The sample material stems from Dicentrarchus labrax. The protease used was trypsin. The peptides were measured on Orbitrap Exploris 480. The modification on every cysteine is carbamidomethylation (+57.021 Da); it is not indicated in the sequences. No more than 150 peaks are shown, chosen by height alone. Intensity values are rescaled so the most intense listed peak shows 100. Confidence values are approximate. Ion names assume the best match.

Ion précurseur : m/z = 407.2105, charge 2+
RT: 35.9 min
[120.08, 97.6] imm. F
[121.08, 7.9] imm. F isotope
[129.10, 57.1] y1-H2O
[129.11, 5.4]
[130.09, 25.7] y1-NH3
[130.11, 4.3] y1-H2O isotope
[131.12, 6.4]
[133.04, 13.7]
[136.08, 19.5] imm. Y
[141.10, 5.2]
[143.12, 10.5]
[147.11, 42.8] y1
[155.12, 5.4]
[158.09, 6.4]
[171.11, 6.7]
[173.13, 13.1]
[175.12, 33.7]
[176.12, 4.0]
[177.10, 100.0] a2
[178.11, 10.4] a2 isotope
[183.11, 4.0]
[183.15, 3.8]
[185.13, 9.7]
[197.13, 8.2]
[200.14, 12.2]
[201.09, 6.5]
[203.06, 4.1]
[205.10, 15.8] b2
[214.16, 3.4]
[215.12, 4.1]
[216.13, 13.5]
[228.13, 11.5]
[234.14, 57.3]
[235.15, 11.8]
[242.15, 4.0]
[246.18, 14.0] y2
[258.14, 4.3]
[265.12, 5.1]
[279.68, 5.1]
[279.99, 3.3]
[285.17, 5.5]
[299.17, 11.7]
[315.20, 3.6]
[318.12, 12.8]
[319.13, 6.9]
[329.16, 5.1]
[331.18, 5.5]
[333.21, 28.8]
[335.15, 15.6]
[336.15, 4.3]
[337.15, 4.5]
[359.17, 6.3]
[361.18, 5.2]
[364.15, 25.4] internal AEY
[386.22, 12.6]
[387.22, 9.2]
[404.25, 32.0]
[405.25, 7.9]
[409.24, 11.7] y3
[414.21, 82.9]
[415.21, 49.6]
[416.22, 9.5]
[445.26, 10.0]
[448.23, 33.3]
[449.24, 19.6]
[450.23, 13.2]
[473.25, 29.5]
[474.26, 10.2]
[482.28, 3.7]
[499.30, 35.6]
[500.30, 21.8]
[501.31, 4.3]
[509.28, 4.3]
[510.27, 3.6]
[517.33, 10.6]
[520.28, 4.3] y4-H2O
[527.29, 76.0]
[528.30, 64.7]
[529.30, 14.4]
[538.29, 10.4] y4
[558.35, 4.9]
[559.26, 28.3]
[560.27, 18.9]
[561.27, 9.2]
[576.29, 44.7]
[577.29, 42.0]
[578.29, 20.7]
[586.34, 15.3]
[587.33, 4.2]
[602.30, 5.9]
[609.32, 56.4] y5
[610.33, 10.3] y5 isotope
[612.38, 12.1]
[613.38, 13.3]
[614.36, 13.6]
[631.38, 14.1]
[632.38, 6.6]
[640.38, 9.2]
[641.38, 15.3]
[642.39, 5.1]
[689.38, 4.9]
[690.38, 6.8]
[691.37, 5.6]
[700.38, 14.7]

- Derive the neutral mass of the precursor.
  Using (m/z − 1.00728) × 2, the mass is 812.406 Da.

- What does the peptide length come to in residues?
  7 residues in total.

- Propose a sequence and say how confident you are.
  1. GFAEYVK	almost certain
Likely interfering peptide: KVMGGINLAVSK, 3+, precursor 406.24. Ions: 234.14 -> y2; 333.21 -> y3; 404.25 -> y4; 473.25 -> b5; 517.33 -> y5; 586.34 -> b6; 631.38 -> y6; 700.38 -> b7